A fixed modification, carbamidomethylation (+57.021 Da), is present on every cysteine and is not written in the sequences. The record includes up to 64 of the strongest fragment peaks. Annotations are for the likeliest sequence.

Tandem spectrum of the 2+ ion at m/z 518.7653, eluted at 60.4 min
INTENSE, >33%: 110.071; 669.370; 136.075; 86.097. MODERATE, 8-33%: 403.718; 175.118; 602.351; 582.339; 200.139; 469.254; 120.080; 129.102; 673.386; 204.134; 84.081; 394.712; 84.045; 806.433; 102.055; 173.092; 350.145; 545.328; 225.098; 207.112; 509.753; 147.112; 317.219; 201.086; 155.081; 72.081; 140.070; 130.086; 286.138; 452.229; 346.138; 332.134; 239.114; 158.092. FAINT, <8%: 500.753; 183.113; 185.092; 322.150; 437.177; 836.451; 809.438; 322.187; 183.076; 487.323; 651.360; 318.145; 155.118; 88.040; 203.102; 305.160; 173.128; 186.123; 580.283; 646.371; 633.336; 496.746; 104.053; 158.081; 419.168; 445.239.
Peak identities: y1 175.118; y2 322.187; y3 469.254; y4 582.339; y5 669.370; y6 806.433; y6(2+) 403.718; y1-17 158.092; y2-17 305.160; y3-17 452.229; y5-18 651.360; y6-18(2+) 394.712; y7-18(2+) 445.239; b3-18 350.145; b4-18 437.177; a1 102.055; a2 203.102; p-18(2+) 509.753; int. HS 225.098; int. TH 239.114; Imm-E-18 84.045; Imm-L/I 86.097; Imm-H 110.071; Imm-F 120.080
Possible identities:
  ETHSIFFR [0.99]
Theoretical neutral mass: 1035.5138 Da; Precursor error: +2.2 ppm; Explained intensity: 53%; Bond coverage: 6 of 7; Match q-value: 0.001

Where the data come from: The sample was prepared from Mytilus edulis. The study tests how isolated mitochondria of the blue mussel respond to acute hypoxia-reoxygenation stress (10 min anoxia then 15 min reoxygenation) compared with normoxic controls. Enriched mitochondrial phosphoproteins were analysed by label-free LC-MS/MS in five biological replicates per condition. Sample details: material: digestive gland mitochondria; extract: phosphoprotein enrichment; treatment: hypoxia-reoxygenation (10 min anoxia, 15 min reoxygenation). Proteins were cut into peptides with trypsin. MS used: Q Exactive.